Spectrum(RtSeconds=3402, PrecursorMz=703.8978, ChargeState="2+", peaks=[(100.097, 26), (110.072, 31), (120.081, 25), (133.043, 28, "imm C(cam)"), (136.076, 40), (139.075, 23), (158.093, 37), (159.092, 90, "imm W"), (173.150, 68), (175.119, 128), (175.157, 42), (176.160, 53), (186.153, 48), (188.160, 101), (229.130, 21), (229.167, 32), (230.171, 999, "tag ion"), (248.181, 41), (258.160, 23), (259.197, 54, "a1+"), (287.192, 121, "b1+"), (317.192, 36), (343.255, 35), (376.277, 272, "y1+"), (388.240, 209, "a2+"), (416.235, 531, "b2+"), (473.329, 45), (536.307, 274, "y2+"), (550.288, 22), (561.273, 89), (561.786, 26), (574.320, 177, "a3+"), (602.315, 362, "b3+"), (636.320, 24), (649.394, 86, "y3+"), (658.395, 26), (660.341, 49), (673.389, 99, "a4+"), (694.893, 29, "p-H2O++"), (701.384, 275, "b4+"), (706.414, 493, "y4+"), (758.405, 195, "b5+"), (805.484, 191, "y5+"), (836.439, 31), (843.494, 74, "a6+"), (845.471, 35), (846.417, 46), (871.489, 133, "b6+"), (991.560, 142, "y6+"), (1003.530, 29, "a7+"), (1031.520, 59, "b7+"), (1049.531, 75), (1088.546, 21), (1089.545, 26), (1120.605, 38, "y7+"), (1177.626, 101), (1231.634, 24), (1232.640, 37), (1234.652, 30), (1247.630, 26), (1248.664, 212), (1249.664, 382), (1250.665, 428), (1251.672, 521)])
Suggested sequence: [TMT6plex]-GEWVGLC[Carbamidomethyl]K[TMT6plex]
Match confidence: secure
Mods: a TMT 6/10/11-plex tag on the N-terminus, carbamidomethylation on C7 and a TMT 6/10/11-plex tag on K8; Calculated mass: 1405.7794 Da; Cleavages seen: 7 of 7; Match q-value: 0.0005; From protein: Small ribosomal subunit protein eS12 (rps12, O13019); Position in protein: 86-93; Taxon: Oreochromis niloticus; Observed mass: 1405.781 Da; Residues whose order the peaks leave open: none

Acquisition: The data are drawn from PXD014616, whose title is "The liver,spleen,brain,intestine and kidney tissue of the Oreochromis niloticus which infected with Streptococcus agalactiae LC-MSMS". Taxon: Oreochromis niloticus niloticus. The sample: fraction: 5. The enzyme used for digestion was trypsin. Data were collected with HCD fragmentation on Q Exactive.